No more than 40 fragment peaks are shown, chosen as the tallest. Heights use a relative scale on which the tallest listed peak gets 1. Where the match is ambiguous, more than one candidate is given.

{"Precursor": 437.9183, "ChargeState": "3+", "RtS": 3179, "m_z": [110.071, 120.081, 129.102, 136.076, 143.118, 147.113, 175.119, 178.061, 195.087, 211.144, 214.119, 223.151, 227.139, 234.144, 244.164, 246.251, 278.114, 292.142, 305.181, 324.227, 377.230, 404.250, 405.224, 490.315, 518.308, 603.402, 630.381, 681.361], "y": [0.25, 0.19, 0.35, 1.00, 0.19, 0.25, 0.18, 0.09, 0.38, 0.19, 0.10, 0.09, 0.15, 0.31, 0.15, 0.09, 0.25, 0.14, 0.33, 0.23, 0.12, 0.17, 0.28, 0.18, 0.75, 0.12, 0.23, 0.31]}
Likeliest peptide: GHPLLIYNVASK (0.99)
Chemical formula: C61H98N16O16 | Monoisotopic mass: 1310.7347 Da | Explained intensity: 79% | Bonds covered: 9 of 11 | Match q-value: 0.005 | Measured neutral mass: 1310.733 Da
Assigned peaks: {"110.071": "H immonium", "129.102": "y1-H2O", "136.076": "Y immonium", "147.113": "y1", "195.087": "b2", "211.144": "int. PL", "214.119": "int. NV", "234.144": "y2", "278.114": "int. YN", "292.142": "b3", "305.181": "y3", "324.227": "int. PLL", "377.230": "a4", "404.250": "y4", "405.224": "b4", "490.315": "a5", "518.308": "b5", "681.361": "y6"}

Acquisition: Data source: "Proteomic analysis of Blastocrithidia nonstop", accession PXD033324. Digestion: trypsin. Which instrument and fragmentation? LTQ Orbitrap Elite and HCD.